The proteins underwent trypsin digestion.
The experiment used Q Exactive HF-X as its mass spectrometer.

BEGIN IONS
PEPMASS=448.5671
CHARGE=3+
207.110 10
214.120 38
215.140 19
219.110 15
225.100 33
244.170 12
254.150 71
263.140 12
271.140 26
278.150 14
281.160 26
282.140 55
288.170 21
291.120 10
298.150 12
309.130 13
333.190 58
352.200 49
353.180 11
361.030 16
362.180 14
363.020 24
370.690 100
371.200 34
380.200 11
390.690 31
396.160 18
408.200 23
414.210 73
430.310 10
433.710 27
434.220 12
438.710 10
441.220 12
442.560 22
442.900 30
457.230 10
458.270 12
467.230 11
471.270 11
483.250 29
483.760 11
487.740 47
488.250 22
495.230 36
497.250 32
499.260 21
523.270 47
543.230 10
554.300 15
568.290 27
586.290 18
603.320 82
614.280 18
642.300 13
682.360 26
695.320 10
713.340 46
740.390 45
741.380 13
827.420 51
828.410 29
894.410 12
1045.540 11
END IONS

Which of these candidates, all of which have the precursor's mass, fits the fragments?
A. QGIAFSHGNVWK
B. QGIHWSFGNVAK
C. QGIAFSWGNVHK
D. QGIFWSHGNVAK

Option: A; peptide: QGIAFSHGNVWK. A count of matched b and y ions gives 10 for A, 2 for B, 8 for C and 2 for D.

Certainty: 99%
Marked peaks: 333.190 -> y2; 603.320 -> y5; 740.390 -> y6; 370.690 -> y6++; 827.420 -> y7; 414.210 -> y7++; 487.740 -> y8++; 1045.540 -> y9; 523.270 -> y9++; 741.380 -> b7; 281.160 -> b3-H2O; 282.140 -> b3-NH3; 352.200 -> b4-H2O; 353.180 -> b4-NH3; 499.260 -> b5-H2O; 586.290 -> b6-H2O; 362.180 -> b7-H2O++; 390.690 -> b8-H2O++; 894.410 -> b9-H2O; 497.250 -> b10-H2O++; 442.560 -> prec-H2O+++; 442.900 -> prec-NH3+++; 214.120 -> int NV; 225.100 -> int SH; 271.140 -> int GNV; 309.130 -> int HGN; 396.160 -> int SHGN; 408.200 -> int HGNV